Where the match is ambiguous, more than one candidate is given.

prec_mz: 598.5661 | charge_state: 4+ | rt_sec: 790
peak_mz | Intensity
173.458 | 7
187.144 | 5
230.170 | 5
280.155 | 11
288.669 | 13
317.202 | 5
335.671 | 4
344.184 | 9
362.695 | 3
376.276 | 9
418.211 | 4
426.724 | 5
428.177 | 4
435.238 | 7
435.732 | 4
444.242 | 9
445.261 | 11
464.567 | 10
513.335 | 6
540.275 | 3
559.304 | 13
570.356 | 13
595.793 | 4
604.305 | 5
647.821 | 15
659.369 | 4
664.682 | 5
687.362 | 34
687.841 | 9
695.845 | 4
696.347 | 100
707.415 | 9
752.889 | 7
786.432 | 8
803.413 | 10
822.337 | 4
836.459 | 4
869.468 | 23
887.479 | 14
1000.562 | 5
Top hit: (tmt)-SQNQVTIPSQDQEHGHK(tmt), 99%
Modifications: a TMT 6/10/11-plex tag on the N-terminus and a TMT 6/10/11-plex tag on K17
Theoretical neutral mass: 2390.2344 Da
Protein match: Semenogelin-2 (SEMG2, Q02383)
Measured neutral mass: 2390.235 Da
Stretches of unproven order: D11-Q12
Peak labels: 696.35: y10^2+; 687.36: b4; 869.47: b6-H2O; 647.82: y9^2+; 887.48: b6; 570.36: y3; 559.30: b3; 445.26: b2; 464.57: y10^3+; 803.41: y12^2+; 707.42: y4; 376.28: y1; 687.84: y10-NH3^2+; 786.43: b5; 752.89: y11^2+; 513.34: y2; 230.17: whole tag; 1000.56: b7; 317.20: b1; 604.31: y8^2+; 595.79: y8-NH3^2+; 659.37: a4; 836.46: y5; 428.18: PSQD internal; 540.28: y7^2+

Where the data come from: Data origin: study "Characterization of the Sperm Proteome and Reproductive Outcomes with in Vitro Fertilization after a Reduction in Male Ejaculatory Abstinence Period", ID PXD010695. The sample comes from Homo sapiens. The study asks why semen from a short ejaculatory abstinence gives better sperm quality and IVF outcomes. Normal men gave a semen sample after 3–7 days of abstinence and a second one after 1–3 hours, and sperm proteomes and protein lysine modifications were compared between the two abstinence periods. Conditions of this sample: material: sperm from semen; clinical group: normal. Proteins were subjected to digestion with trypsin. Fragmentation: HCD; instrument: Orbitrap Fusion.